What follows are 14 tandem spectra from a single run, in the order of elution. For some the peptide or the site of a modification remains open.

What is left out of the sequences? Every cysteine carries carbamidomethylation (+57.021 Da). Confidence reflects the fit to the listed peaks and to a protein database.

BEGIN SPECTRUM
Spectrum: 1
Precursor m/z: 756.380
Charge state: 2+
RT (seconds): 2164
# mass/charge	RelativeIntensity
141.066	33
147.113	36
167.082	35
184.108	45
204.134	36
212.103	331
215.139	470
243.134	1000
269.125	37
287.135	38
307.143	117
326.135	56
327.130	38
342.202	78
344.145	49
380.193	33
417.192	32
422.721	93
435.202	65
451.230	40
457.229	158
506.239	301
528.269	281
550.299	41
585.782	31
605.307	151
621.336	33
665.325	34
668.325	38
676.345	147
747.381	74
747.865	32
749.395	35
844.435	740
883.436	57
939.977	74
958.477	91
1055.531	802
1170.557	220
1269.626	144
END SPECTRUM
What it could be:
1. LEVDPNPAAVAQCK	0.99
Bond coverage: 12 of 13 | Residues whose order the peaks leave open: L1-E2
Annotation: {"147.113": "y1", "184.108": "int. PN-CO", "212.103": "int. PN", "215.139": "a2", "243.134": "b2", "307.143": "y2", "326.135": "int. EVD-H2O", "327.130": "int. DPN", "342.202": "b3", "344.145": "int. EVD", "380.193": "int. PNPA", "417.192": "y3-H2O", "422.721": "y8^2", "435.202": "y3", "451.230": "int. PNPAA", "457.229": "b4", "506.239": "y4", "528.269": "y10^2", "550.299": "int. PNPAAV", "585.782": "y11^2", "605.307": "y5", "668.325": "b6", "676.345": "y6", "747.381": "y7", "747.865": "p-NH3^2", "844.435": "y8", "958.477": "y9", "1055.531": "y10", "1170.557": "y11", "1269.626": "y12"}

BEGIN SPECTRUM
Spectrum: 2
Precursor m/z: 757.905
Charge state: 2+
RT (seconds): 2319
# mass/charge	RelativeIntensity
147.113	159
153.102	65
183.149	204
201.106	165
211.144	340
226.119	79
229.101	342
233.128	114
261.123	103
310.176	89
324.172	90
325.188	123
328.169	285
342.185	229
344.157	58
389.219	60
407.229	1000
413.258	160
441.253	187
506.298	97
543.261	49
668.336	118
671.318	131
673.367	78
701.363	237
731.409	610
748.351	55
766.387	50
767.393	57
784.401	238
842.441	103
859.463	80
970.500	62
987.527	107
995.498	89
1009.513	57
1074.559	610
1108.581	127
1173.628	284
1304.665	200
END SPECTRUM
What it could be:
1. LPMVSQQPQVPYK	0.99
Bond coverage: 11 of 12 | Residues whose order the peaks leave open: P8-Q9
Annotation: {"147.113": "y1", "183.149": "a2", "201.106": "int. PM-CO", "211.144": "b2", "226.119": "int. QP", "229.101": "int. PM", "233.128": "int. PY-CO", "261.123": "int. PY", "310.176": "y2", "324.172": "b3-H2O", "325.188": "int. PQV", "328.169": "int. PMV", "342.185": "b3", "344.157": "int. SQQ", "389.219": "y3-H2O", "407.229": "y3", "413.258": "a4", "441.253": "b4", "506.298": "y4", "543.261": "int. PMVSQ", "671.318": "int. PMVSQQ", "701.363": "y12^2", "731.409": "y6", "766.387": "b7-H2O", "784.401": "b7", "842.441": "y7-NH3", "859.463": "y7", "970.500": "y8-NH3", "987.527": "y8", "1009.513": "b9", "1074.559": "y9", "1108.581": "b10", "1173.628": "y10", "1304.665": "y11"}

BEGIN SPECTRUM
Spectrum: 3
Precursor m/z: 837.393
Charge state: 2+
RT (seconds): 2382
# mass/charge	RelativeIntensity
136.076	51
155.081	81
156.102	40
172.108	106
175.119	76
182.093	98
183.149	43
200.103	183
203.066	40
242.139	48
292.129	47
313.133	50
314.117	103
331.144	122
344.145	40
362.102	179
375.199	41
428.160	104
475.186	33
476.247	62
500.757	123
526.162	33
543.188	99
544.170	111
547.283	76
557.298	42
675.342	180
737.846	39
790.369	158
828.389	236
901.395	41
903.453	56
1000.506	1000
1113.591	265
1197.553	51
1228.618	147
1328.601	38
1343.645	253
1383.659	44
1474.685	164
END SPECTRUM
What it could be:
1. VVM[+15.9949]ADQLCGQFYAR	0.60
2. something unlisted	0.40
Annotation: {"136.076": "imm. Y", "175.119": "y1", "828.389": "p-H2O^2", "901.395": "y7", "1328.601": "y11"}

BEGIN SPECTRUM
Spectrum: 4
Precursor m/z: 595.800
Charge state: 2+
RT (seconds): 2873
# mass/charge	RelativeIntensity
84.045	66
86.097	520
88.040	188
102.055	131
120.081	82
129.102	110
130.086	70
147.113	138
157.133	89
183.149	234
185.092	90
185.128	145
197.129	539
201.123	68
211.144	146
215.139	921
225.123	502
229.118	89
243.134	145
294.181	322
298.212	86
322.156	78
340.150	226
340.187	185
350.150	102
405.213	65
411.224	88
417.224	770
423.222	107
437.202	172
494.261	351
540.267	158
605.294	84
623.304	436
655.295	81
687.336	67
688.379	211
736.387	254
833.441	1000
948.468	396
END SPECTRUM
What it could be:
1. ELDPLEAEFK	0.99
Bond coverage: 8 of 9 | Residues whose order the peaks leave open: E1-L2
Annotation: {"84.045": "imm. E-H2O", "86.097": "imm. L/I", "88.040": "imm. D", "102.055": "a1", "120.081": "imm. F", "129.102": "y1-H2O", "130.086": "y1-NH3", "147.113": "y1", "183.149": "int. PL-CO", "201.123": "int. LD-CO", "211.144": "int. PL", "215.139": "a2", "225.123": "b2-H2O", "229.118": "int. LD", "243.134": "b2", "294.181": "y2", "340.150": "b3-H2O", "340.187": "int. PLE", "405.213": "y3-H2O", "411.224": "int. PLEA", "417.224": "y7^2", "423.222": "y3", "437.202": "b4-H2O", "494.261": "y4", "540.267": "int. PLEAE", "605.294": "y5-H2O", "623.304": "y5", "687.336": "int. PLEAEF", "736.387": "y6", "833.441": "y7", "948.468": "y8"}

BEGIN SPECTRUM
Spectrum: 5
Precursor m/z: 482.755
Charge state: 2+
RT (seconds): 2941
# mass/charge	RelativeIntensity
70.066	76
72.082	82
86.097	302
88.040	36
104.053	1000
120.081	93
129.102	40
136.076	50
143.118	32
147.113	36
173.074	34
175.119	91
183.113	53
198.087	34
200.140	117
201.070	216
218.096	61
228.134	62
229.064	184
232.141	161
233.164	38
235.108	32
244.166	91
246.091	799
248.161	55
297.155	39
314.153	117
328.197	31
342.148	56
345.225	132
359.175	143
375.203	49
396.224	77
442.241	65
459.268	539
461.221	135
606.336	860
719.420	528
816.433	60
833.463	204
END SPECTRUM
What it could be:
1. MNLFNLGR	0.99
Bond coverage: 7 of 7 | Residues whose order the peaks leave open: none
Annotation: {"86.097": "imm. L/I", "104.053": "imm. M", "120.081": "imm. F", "175.119": "y1", "200.140": "int. NL-CO", "218.096": "a2", "228.134": "int. NL", "229.064": "b2-NH3", "232.141": "y2", "246.091": "b2", "328.197": "y3-NH3", "342.148": "b3-NH3", "345.225": "y3", "359.175": "b3", "375.203": "int. NLF", "442.241": "y4-NH3", "459.268": "y4", "606.336": "y5", "719.420": "y6", "816.433": "y7-NH3", "833.463": "y7"}

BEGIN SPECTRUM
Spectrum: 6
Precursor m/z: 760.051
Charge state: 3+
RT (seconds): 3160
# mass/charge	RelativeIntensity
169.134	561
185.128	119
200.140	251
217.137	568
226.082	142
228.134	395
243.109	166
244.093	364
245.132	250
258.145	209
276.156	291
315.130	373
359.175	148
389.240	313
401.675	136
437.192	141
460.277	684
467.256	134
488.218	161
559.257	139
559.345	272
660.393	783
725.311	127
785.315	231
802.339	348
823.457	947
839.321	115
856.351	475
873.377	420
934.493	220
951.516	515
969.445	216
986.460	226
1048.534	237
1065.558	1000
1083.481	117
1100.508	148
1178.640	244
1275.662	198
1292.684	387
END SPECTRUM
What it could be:
1. LMNEANEAINLNQYTVALEK	0.99
Bond coverage: 16 of 19 | Residues whose order the peaks leave open: L1-M2, N6-E7, E19-K20
Annotation: {"185.128": "int. AI", "200.140": "int. IN-CO", "217.137": "a2", "226.082": "int. NE-H2O", "228.134": "int. IN", "243.109": "int. NQ", "244.093": "int. NE", "245.132": "b2", "258.145": "y2-H2O", "276.156": "y2", "315.130": "int. NEA", "359.175": "b3", "389.240": "y3", "460.277": "y4", "467.256": "y8-H2O^2", "488.218": "b4", "559.257": "b5", "559.345": "y5", "660.393": "y6", "785.315": "b7-NH3", "802.339": "b7", "823.457": "y7", "856.351": "b8-NH3", "873.377": "b8", "934.493": "y8-NH3", "951.516": "y8", "986.460": "b9", "1048.534": "y9-NH3", "1065.558": "y9", "1083.481": "b10-NH3", "1100.508": "b10", "1178.640": "y10", "1275.662": "y11-NH3", "1292.684": "y11"}

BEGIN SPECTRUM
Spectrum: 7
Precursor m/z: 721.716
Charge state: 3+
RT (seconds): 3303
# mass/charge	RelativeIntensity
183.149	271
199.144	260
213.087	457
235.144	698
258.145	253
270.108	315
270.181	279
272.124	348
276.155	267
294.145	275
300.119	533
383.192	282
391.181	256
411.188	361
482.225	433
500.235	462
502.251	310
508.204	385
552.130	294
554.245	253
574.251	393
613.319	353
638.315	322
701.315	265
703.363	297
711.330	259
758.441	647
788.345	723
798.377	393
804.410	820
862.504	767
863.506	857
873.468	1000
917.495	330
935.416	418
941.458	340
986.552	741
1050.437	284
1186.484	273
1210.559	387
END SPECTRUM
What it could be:
1. VYPTAQGPYTVLDGVNLEVK	0.55
2. something unlisted	0.45
Annotation: {"235.144": "a2", "758.441": "y7", "873.468": "y8", "986.552": "y9"}

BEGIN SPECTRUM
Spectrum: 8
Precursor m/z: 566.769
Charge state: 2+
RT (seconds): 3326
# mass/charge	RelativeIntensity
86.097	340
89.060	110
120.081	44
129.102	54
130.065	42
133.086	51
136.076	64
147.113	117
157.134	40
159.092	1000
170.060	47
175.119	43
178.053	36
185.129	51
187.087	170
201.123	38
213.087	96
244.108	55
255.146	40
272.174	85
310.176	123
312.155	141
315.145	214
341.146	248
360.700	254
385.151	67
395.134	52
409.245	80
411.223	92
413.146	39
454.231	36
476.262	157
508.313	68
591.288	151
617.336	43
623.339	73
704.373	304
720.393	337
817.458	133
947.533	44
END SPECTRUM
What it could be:
1. [-17.0265]-QDWPDVVYK	0.99
Bond coverage: 6 of 8 | Residues whose order the peaks leave open: Q1-W3
Annotation: {"129.102": "y1-H2O", "136.076": "imm. Y", "147.113": "y1", "159.092": "imm. W", "213.087": "int. PD", "310.176": "y2", "312.155": "int. PDV", "360.700": "y6^2", "385.151": "a3", "395.134": "b3-H2O", "409.245": "y3", "411.223": "int. PDVV", "413.146": "b3", "508.313": "y4", "623.339": "y5", "720.393": "y6"}
Probably co-isolated: AGWILDGFPR [z=2] - y1 175.119, y2 272.174, b3 315.145, y4 476.262, y5 591.288, y6 704.373, y7 817.458

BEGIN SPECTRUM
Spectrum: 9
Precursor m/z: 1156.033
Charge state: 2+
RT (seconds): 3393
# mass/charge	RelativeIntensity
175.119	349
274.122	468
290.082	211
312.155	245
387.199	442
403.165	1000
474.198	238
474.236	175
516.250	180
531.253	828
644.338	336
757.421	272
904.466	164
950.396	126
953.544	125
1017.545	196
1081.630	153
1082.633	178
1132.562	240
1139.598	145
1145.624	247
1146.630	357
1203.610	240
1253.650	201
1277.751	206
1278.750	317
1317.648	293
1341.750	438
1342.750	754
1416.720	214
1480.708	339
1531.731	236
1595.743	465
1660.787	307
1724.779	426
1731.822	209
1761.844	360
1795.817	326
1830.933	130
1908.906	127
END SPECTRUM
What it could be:
1. LCELAEDYNADLM[+15.9949]LLGSPDR	0.99
Bond coverage: 17 of 19 | Residues whose order the peaks leave open: L1-C2, P18-D19
Annotation: {"175.119": "y1", "274.122": "b2", "290.082": "int. CE", "387.199": "y3", "403.165": "b3", "474.236": "y4", "516.250": "b4", "531.253": "y5", "644.338": "y6", "757.421": "y7", "904.466": "y8", "953.544": "y9-CH4SO", "1017.545": "y9", "1132.562": "y10", "1203.610": "y11", "1253.650": "y12-CH4SO", "1317.648": "y12", "1416.720": "y13-CH4SO", "1480.708": "y13", "1531.731": "y14-CH4SO", "1595.743": "y14", "1660.787": "y15-CH4SO", "1724.779": "y15", "1731.822": "y16-CH4SO", "1795.817": "y16", "1908.906": "y17"}

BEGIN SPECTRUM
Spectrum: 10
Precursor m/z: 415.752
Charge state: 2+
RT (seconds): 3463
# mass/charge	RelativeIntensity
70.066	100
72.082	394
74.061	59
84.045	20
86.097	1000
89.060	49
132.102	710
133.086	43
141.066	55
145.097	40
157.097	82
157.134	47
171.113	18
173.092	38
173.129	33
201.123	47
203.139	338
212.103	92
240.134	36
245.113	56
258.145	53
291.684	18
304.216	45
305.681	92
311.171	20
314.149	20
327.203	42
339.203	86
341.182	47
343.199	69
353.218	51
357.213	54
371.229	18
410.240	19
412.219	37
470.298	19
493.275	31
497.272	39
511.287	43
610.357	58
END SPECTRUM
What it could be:
1. VGLSLGTAL	0.99
Bond coverage: 5 of 8 | Residues whose order the peaks leave open: V1-G2, L3-S4, G6-T7
Annotation: {"72.082": "imm. V", "74.061": "imm. T", "86.097": "imm. L/I", "132.102": "y1", "145.097": "int. TA-CO", "157.097": "b2", "171.113": "int. GL", "173.092": "int. TA", "173.129": "int. LS-CO", "201.123": "int. LS", "203.139": "y2", "240.134": "int. GLS-H2O", "258.145": "int. GLS", "339.203": "b4-H2O", "343.199": "y4-H2O", "357.213": "b4", "371.229": "int. GLSL", "470.298": "b5", "610.357": "b7-H2O"}

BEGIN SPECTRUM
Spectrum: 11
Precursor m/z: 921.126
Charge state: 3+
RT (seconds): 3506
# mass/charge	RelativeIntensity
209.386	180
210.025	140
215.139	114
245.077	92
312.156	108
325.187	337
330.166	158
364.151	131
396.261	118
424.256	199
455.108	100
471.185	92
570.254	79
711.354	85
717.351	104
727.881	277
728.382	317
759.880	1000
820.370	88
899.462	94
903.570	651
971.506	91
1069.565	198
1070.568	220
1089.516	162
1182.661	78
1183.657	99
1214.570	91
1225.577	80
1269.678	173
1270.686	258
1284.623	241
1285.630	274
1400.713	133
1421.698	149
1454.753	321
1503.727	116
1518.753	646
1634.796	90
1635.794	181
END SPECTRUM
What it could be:
1. ITDVDEFPINVPPNNYM[+15.9949]LFTLHR	0.60
2. something unlisted	0.40
Annotation: {"215.139": "b2", "312.156": "b3-H2O", "325.187": "int. PIN", "330.166": "b3", "424.256": "int. PINV", "711.354": "y11^2", "727.881": "y12-CH4SO^2", "728.382": "y12-CH4SO^2 13C", "759.880": "y12^2", "820.370": "b7", "971.506": "y16^2", "1421.698": "y11", "1454.753": "y12-CH4SO", "1518.753": "y12"}

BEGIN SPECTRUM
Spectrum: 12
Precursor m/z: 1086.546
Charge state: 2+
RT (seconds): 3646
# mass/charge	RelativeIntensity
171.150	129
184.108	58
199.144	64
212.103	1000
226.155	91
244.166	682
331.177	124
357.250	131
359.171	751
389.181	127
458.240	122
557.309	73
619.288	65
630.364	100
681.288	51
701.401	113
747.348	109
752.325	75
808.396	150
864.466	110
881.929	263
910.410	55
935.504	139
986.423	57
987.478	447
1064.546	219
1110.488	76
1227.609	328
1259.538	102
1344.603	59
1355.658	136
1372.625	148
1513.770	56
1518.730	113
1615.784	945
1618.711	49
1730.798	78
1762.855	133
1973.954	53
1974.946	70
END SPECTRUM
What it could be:
1. VVPNFPYQYEAYACLLPK	0.99
Bond coverage: 13 of 17 | Residues whose order the peaks leave open: P3-N4, C14-L15, P17-K18
Annotation: {"171.150": "a2", "184.108": "int. PN-CO", "199.144": "b2", "212.103": "int. PN", "226.155": "y2-H2O", "244.166": "y2", "357.250": "y3", "359.171": "int. PNF", "389.181": "int. PYQ", "458.240": "int. VPNF", "557.309": "b5", "619.288": "int. PNFPY", "630.364": "y5", "681.288": "int. PYQYE", "701.401": "y6", "747.348": "int. PNFPYQ", "752.325": "int. PYQYEA", "808.396": "y13^2", "864.466": "y7", "881.929": "y14^2", "935.504": "y8", "987.478": "y16^2", "1064.546": "y9", "1227.609": "y10", "1355.658": "y11", "1518.730": "y12", "1615.784": "y13", "1762.855": "y14", "1973.954": "y16", "1974.946": "y16 13C"}

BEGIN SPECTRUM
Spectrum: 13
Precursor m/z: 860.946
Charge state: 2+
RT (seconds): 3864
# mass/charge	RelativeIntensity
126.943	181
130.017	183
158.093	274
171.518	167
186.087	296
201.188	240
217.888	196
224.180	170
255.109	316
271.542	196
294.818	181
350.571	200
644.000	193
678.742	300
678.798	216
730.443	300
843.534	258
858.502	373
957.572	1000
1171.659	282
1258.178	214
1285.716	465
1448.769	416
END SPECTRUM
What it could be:
1. NASYNDVVQLLDTLR	0.99
Bond coverage: 7 of 14 | Residues whose order the peaks leave open: N1-A2, D6-V7, L10-R15
Annotation: {"158.093": "a2", "186.087": "b2", "255.109": "b3-H2O", "730.443": "y6", "858.502": "y7", "957.572": "y8", "1171.659": "y10", "1285.716": "y11", "1448.769": "y12"}

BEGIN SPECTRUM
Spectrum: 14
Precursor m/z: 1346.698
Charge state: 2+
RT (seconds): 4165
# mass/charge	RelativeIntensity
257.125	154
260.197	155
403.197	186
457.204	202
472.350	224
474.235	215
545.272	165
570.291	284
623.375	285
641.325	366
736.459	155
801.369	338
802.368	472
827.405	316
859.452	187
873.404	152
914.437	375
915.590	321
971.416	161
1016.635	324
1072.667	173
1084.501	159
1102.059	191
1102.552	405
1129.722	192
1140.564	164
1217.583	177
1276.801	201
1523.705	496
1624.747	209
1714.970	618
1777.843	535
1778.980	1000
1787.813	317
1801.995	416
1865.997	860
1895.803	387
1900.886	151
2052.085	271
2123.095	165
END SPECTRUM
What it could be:
1. ALAGQEAWSPM[+15.9949]EEFLTGTTAILVLK	0.90
Bond coverage: 10 of 24 | Residues whose order the peaks leave open: A1-E6, P10-E13, G17-I21, L22-V23, L24-K25
Annotation: {"257.125": "int. AGQ", "260.197": "y2", "472.350": "y4", "570.291": "b6", "641.325": "b7", "827.405": "b8", "914.437": "b9", "915.590": "y9", "1016.635": "y10", "1129.722": "y11", "1276.801": "y12", "1714.970": "y16-CH4SO", "1778.980": "y16", "1801.995": "y17-CH4SO", "1865.997": "y17", "2052.085": "y18", "2123.095": "y19"}

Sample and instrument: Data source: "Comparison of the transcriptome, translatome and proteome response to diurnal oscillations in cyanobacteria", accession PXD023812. This one is from Synechocystis sp. PCC 6803 substr. GT-I. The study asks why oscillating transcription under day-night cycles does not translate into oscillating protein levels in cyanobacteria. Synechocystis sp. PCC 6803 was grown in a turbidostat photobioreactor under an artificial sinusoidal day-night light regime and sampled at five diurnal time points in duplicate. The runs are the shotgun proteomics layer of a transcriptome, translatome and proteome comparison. Recorded for this sample: strain: PCC 6803 substrain GT-I; material: cells; medium: BG-11; setting: turbidostat photobioreactor, artificial day-night light regime, 7% CO2. Protein cleavage by trypsin. Data were collected with HCD fragmentation on Q Exactive HF.